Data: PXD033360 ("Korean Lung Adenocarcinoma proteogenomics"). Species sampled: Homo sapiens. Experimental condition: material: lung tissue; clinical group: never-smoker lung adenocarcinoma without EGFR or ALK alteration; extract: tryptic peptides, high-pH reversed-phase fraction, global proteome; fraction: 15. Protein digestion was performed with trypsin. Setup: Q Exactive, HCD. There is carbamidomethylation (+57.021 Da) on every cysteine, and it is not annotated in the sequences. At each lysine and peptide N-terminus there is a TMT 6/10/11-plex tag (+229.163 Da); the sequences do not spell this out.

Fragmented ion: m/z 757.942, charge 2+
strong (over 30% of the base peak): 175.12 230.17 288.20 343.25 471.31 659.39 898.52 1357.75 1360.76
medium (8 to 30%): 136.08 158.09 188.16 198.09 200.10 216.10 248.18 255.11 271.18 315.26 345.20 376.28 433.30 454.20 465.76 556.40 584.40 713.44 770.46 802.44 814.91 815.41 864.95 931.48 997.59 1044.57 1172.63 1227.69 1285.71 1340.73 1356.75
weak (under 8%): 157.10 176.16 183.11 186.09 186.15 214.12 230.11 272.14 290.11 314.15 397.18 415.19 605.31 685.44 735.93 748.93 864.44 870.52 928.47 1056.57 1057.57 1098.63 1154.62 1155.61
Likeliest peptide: LQLEGQVTELR (near certain)
Modified residues: only the fixed ones
Calculated mass: 1513.8667 Da
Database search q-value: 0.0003
Species: Homo sapiens
Observed mass: 1513.869 Da
Explained peaks: y1-NH3+ (158.09); y1+ (175.12); int(GQ) (186.09); tag ion (230.17); y2-NH3+ (271.18); y2+ (288.20); a1+ (315.26); b1+ (343.25); b2+ (471.31); a3+ (556.40); b3+ (584.40); a4+ (685.44); b4+ (713.44); p-H2O++ (748.93); b5+ (770.46); y7+ (802.44); a6+ (870.52); b6+ (898.52); y8+ (931.48); b7+ (997.59); y9+ (1044.57); b8+ (1098.63); y10-H2O+ (1154.62); y10-NH3+ (1155.61); y10+ (1172.63); b9+ (1227.69)